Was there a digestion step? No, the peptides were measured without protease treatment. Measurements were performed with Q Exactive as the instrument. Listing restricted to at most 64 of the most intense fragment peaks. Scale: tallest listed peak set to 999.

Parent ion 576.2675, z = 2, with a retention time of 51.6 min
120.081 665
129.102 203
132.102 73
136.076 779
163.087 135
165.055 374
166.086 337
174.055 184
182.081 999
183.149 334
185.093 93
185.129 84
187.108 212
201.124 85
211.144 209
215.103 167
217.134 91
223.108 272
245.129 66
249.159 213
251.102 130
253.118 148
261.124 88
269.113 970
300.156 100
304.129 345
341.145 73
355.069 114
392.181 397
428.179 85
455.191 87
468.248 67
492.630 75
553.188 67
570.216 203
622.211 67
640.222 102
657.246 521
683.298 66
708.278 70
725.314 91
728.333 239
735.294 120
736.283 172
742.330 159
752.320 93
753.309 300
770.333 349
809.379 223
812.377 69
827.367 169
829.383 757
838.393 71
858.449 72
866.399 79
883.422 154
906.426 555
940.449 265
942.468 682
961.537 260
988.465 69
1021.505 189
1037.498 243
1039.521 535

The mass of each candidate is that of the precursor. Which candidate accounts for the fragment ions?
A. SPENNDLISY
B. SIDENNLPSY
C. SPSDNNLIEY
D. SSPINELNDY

Candidate A: SPENNDLISY.

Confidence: 0.99
Fragment annotation:
- y1, 182.081
- y2, 269.113
- Y immonium, 136.076
- b6, 657.246
- b7, 770.333
- b7-NH3, 753.309
- internal-PENND, 570.216
- b8, 883.422
- y2-H2O, 251.102
- b6-NH3, 640.222
- b2, 185.093
- b7-H2O, 752.320
- internal-PENN, 455.191
- b4, 428.179
- b8-NH3, 866.399
- internal-PEN, 341.145
- y7, 838.393
- internal-PENNDL, 683.298